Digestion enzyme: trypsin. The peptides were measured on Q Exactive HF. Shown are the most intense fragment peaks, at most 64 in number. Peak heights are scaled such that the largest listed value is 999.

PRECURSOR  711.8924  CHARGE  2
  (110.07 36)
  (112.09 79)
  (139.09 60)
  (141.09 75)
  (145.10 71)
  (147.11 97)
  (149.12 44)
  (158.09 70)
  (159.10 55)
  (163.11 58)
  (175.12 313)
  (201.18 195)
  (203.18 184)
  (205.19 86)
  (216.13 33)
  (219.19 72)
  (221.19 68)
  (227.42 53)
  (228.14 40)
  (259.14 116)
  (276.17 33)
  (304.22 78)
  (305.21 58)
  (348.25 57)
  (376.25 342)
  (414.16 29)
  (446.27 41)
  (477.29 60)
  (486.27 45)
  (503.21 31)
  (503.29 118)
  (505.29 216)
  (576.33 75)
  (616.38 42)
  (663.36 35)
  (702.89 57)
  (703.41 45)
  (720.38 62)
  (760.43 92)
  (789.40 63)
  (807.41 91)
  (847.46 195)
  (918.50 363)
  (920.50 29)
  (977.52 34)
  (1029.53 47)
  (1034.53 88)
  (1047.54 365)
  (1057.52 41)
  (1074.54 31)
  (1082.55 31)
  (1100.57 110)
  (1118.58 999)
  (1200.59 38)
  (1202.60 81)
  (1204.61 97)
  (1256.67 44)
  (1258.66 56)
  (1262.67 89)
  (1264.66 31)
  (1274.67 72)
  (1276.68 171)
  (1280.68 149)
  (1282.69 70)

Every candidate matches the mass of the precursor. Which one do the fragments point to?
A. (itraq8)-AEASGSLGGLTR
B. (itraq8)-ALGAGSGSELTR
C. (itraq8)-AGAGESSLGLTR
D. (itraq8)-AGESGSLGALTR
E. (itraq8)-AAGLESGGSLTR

Candidate A: (itraq8)-AEASGSLGGLTR.

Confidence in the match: near certain
Marked peaks:
- 175.12: y1+
- 276.17: y2+
- 446.27: y4+
- 503.29: y5+
- 616.38: y6+
- 703.41: y7+
- 760.43: y8+
- 847.46: y9+
- 918.50: y10+
- 1047.54: y11+
- 376.25: b1+
- 505.29: b2+
- 576.33: b3+
- 663.36: b4+
- 720.38: b5+
- 807.41: b6+
- 920.50: b7+
- 977.52: b8+
- 1034.53: b9+
- 158.09: y1-NH3+
- 259.14: y2-NH3+
- 486.27: y5-NH3+
- 1029.53: y11-H2O+
- 789.40: b6-H2O+
- 348.25: a1+
- 477.29: a2+
- 702.89: parent-H2O++
- 228.14: LGG internal
- 112.09: immonium R-NH3
- 305.21: tag ion